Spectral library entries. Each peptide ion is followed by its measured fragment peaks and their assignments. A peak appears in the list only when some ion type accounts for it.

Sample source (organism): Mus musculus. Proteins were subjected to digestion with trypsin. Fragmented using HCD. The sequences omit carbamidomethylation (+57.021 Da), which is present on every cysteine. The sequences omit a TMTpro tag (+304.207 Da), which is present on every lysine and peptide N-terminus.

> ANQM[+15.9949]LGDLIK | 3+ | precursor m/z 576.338
1. 451.320(999) (y1)
2. 618.354(518) (b3)
3. 564.405(432) (y2)
4. 765.389(289) (b4)
5. 490.296(194) (b2)
6. 286.140(157) (int. LGD)
7. 1050.522(140) (b7)
8. 849.536(138) (y5)
9. 305.214(135) (intact tag)
10. 677.489(125) (y3)
11. 376.251(92) (b1)
12. 986.523(79) (b7-CH4SO)
13. 701.391(77) (b4-CH4SO)
14. 792.516(73) (y4)
15. 748.362(61) (b4-NH3)
16. 610.362(55) (y8-H2O++)
17. 601.326(51) (b3-NH3)
Reliability: very strong